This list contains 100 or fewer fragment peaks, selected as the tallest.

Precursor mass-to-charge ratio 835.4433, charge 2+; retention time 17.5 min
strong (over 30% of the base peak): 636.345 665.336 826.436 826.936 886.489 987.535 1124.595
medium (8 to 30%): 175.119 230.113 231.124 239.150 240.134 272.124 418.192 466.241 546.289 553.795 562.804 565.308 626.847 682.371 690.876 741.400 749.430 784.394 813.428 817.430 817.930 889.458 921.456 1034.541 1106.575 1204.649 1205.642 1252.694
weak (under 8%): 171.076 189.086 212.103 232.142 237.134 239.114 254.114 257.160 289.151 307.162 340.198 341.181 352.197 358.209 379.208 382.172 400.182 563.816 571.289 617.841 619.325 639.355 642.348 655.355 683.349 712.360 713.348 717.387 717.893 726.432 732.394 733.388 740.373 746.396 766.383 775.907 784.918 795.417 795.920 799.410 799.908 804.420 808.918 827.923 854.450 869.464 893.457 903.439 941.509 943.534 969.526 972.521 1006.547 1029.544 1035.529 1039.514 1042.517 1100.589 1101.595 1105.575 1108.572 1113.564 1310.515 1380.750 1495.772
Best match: TSTQKHTHLAVSFGR
Estimated confidence: 99%
Modified residues: none
Molecular formula: C72H116N24O22
Share of listed intensity explained: 77%
Species: Homo sapiens
Residues whose order the peaks leave open: none
Peak annotations:
171.08  b2-H2O
175.12  y1
189.09  b2
212.10  internal TQ-H2O
230.11  internal TQ
232.14  y2
239.11  internal HT
257.16  internal QK
272.12  b3-H2O
340.20  internal TQK-H2O
352.20  internal THL
358.21  internal TQK
379.21  y3
400.18  b4-H2O
418.19  b4
466.24  y4
546.29  b5
553.80  y10-H2O++
562.80  y10++
565.31  y5
617.84  y11-H2O++
619.33  y6-NH3
626.85  y11++
636.35  y6
655.36  a6
665.34  b6-H2O
682.37  y12-NH3++
683.35  b6
690.88  y12++
732.39  y7-NH3
741.40  y13++
749.43  y7
766.38  b7-H2O
775.91  y14-H2O++
784.39  b7
784.92  y14++
826.44  parent-H2O++
826.94  parent-NH3++
869.46  y8-NH3
886.49  y8
893.46  a8
903.44  b8-H2O
921.46  b8
969.53  y9-H2O
987.54  y9
1006.55  a9
1034.54  b9
1105.58  b10
1106.58  y10-H2O
1124.60  y10
1204.65  b11
1205.64  b11 isotope
1252.69  y11
1380.75  y12
1495.77  b14

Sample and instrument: Derived from Homo sapiens. Proteins were digested with trypsin. MS2 fragmentation method: HCD.